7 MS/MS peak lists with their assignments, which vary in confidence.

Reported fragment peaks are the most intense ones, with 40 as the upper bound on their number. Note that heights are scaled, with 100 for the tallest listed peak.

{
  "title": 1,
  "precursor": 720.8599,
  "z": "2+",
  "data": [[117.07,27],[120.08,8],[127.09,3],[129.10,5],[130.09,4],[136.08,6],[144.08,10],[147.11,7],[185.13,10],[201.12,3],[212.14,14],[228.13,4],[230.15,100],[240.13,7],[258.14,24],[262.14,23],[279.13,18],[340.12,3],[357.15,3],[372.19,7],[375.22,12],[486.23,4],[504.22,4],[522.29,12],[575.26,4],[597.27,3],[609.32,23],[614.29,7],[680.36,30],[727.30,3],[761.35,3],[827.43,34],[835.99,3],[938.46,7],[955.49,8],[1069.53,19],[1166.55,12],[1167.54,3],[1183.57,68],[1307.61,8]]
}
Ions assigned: {"147.11": "y(1)", "262.14": "y(2)", "375.22": "y(3)", "522.29": "y(4)", "609.32": "y(5)", "680.36": "y(6)", "827.43": "y(7)", "955.49": "y(8)", "1069.53": "y(9)", "1183.57": "y(10)", "258.14": "b(2)", "372.19": "b(3)", "486.23": "b(4)", "614.29": "b(5)", "761.35": "b(6)", "129.10": "y(1)-H2O", "130.09": "y(1)-NH3", "938.46": "y(8)-NH3", "1166.55": "y(10)-NH3", "240.13": "b(2)-H2O", "597.27": "b(5)-NH3", "117.07": "a(1)", "230.15": "a(2)", "228.13": "internal-LN", "357.15": "internal-NNQ", "504.22": "internal-NNQF", "120.08": "immonium F"}
Candidate sequences:
- (carb)-TLNNQFASFIDK - weak, 55%
- another sequence or form - weak, 45%

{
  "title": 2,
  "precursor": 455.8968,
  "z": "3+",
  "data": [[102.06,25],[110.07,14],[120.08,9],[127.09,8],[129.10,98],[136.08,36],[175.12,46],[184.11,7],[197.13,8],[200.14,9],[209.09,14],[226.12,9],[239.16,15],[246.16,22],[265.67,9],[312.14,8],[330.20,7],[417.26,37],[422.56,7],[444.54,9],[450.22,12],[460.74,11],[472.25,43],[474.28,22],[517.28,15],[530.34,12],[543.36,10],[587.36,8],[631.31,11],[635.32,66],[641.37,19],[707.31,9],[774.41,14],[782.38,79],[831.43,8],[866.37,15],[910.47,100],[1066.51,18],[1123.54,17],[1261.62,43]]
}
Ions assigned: {"175.12": "y(1)", "417.26": "y(3)", "530.34": "y(4)", "265.67": "y(4)^2", "330.20": "y(5)^2", "774.41": "y(6)", "1123.54": "y(8)", "707.31": "b(5)", "641.37": "y(5)-H2O", "226.12": "b(2)-NH3", "450.22": "precursor-NH3^3", "102.06": "immonium E", "136.08": "immonium Y"}
Candidate sequences:
- NKYE(cam)DEINKR - weak, 50%
- NKYED(cam)EINKR - very weak, 20%
- another sequence or form - very weak, 30%
Positional isomers that this scan does not fully resolve.

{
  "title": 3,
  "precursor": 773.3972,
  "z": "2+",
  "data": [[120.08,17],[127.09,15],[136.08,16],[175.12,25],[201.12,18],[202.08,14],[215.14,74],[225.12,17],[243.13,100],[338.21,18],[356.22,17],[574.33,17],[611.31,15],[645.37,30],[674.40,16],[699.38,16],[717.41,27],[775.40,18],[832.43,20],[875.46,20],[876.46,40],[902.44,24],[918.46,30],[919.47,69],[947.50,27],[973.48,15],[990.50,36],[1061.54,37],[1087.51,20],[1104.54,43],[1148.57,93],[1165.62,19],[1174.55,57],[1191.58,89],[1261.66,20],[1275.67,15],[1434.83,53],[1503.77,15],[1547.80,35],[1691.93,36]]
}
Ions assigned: {"175.12": "y(1)", "574.33": "y(4)", "645.37": "y(5)", "918.46": "y(8)", "243.13": "b(2)", "356.22": "b(3)", "699.38": "y(6)-NH3", "225.12": "b(2)-H2O", "338.21": "b(3)-H2O", "215.14": "a(2)"}
Candidate sequences:
- ELISNASDAADK(carb)LR - strong, 90%
Error: +0.3 ppm
Backbone bonds with an ion: 6 of 13
Source protein: Chaperone protein HtpG (htpG, Q9I3C5)

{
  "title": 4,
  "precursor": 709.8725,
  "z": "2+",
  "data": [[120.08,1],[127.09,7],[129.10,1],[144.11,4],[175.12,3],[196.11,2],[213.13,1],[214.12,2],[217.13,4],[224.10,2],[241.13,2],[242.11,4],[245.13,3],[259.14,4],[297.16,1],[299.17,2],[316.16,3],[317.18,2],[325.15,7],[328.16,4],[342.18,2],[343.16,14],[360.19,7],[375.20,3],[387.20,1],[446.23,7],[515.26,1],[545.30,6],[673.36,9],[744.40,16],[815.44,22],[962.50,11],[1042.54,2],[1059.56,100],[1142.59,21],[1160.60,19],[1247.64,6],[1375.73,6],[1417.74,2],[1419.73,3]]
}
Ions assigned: {"175.12": "y(1)", "375.20": "y(3)", "446.23": "y(4)", "545.30": "y(5)", "673.36": "y(6)", "744.40": "y(7)", "815.44": "y(8)", "962.50": "y(9)", "1059.56": "y(10)", "1160.60": "y(11)", "1247.64": "y(12)", "259.14": "b(2)", "360.19": "b(3)", "1142.59": "y(11)-H2O", "241.13": "b(2)-H2O", "242.11": "b(2)-NH3", "342.18": "b(3)-H2O", "343.16": "b(3)-NH3", "144.11": "a(1)", "217.13": "internal-PF-CO", "245.13": "internal-PF", "299.17": "internal-AQV", "316.16": "internal-PFA", "387.20": "internal-PFAA", "515.26": "internal-PFAAQ", "120.08": "immonium F"}
Candidate sequences:
- K(carb)STPFAAQVAAER - moderate, 70%
- (carb)-KSTPFAAQVAAER - very weak, 20%
Positional isomers that this scan does not fully resolve.
Source protein: Small ribosomal subunit protein uS11 (rpsK, Q9HWF8)

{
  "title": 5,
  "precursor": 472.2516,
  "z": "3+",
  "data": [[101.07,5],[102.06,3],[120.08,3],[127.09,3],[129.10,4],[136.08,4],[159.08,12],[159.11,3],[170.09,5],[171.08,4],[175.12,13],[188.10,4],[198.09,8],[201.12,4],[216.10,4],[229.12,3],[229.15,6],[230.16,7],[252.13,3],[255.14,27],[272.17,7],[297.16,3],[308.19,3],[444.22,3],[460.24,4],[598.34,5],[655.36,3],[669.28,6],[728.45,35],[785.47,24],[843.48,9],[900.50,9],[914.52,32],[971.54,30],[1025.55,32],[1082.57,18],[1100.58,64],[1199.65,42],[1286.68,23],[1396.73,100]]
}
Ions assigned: {"175.12": "y(1)", "308.19": "y(5)^2", "728.45": "y(6)", "843.48": "y(7)", "914.52": "y(8)", "1100.58": "y(9)", "1199.65": "y(10)", "1286.68": "y(11)", "216.10": "b(2)", "598.34": "y(5)-NH3", "1082.57": "y(9)-H2O", "198.09": "b(2)-H2O", "297.16": "b(3)-H2O", "669.28": "b(6)-H2O", "101.07": "a(1)", "188.10": "a(2)", "201.12": "internal-DI-CO", "229.12": "internal-DI"}
Candidate sequences:
- QSVE(cam)ADINGLRR - weak, 45%
- QSVEAD(cam)INGLRR - very weak, 30%
- another sequence or form - very weak, 25%
Positional isomers that this scan does not fully resolve.

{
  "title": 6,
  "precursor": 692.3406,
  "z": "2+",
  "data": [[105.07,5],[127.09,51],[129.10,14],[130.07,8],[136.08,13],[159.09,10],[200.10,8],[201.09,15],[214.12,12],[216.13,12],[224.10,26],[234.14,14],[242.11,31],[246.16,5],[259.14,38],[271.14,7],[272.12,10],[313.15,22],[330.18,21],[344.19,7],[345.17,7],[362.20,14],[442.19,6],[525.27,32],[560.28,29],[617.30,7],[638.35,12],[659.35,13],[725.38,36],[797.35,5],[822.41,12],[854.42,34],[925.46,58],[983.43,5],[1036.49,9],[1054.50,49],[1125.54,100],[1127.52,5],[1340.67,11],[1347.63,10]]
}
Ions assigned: {"234.14": "y(2)", "362.20": "y(3)", "525.27": "y(4)", "638.35": "y(5)", "725.38": "y(6)", "854.42": "y(7)", "925.46": "y(8)", "1054.50": "y(9)", "1125.54": "y(10)", "259.14": "b(2)", "330.18": "b(3)", "129.10": "y(1)-H2O", "216.13": "y(2)-H2O", "344.19": "y(3)-H2O", "345.17": "y(3)-NH3", "1036.49": "y(9)-H2O", "242.11": "b(2)-NH3", "313.15": "b(3)-NH3", "442.19": "b(4)-NH3", "201.09": "internal-AE", "136.08": "immonium Y"}
Candidate sequences:
- SK(carb)AEAESLYQSK - strong, 90%
Error: -0.8 ppm
Backbone bonds with an ion: 9 of 11
Source protein: Keratin, type II cytoskeletal 1 (KRT1, P04264)

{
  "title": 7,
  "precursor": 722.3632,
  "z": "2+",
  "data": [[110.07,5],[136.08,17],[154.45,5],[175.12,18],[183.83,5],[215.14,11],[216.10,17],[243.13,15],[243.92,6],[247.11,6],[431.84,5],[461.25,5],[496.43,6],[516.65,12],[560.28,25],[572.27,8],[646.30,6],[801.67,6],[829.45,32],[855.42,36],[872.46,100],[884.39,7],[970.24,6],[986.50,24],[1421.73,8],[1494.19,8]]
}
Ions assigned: {"175.12": "y(1)", "461.25": "y(3)", "872.46": "y(8)", "986.50": "y(9)", "243.13": "b(2)", "572.27": "b(5)", "855.42": "y(8)-NH3", "215.14": "a(2)", "216.10": "internal-SQ"}
Candidate sequences:
- LESQNPGGSIK(carb)DR - weak, 40%
- another sequence or form - weak, 60%

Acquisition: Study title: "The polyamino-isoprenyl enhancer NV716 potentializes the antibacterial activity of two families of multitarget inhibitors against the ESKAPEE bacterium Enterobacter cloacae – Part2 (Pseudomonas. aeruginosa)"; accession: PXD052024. Organism(s): Pseudomonas aeruginosa BWHPSA046. The enzyme used for digestion was trypsin. Instrument = Q Exactive Plus. Charge deconvolution was applied to those fragments whose charge was readable.